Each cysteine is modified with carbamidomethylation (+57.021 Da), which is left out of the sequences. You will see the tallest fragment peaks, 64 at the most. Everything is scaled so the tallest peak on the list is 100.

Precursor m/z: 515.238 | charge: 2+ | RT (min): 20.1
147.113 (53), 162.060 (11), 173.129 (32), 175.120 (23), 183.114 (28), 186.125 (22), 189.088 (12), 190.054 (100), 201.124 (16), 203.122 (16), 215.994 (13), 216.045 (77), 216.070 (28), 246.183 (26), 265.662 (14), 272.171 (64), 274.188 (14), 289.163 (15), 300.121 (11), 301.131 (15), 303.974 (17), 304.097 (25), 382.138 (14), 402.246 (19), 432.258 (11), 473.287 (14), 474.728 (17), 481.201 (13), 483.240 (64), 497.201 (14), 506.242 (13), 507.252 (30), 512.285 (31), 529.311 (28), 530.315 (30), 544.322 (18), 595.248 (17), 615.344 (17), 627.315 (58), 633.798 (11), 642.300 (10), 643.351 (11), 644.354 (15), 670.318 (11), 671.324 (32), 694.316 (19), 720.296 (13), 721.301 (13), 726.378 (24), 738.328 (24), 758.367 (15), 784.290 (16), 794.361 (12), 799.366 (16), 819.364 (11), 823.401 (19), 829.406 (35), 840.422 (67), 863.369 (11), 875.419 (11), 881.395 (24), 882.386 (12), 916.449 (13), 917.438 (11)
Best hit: (+42.01)-M(+15.99)NVDHEVK
P(correct): 99%
Monoisotopic mass: 1028.4597 Da | Residues whose order the peaks leave open: H5-E6
Ions assigned: 190.054 -> b1, 840.422 -> y7, 483.240 -> precursor-CH4SO^2+, 627.315 -> y5, 147.113 -> y1, 512.285 -> y4, 246.183 -> y2, 304.097 -> b2, 726.378 -> y6, 823.401 -> y7-NH3, 784.290 -> b6, 382.138 -> internal DHE, 720.296 -> b6-CH4SO, 162.060 -> a1, 819.364 -> b7-CH4SO

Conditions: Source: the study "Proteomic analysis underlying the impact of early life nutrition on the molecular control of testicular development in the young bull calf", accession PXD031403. The sample was obtained from Bos taurus. Conditions of this sample: material: testes parenchyma. Protein digestion was performed with trypsin. Spectra were acquired by HCD fragmentation; the instrument was Q Exactive.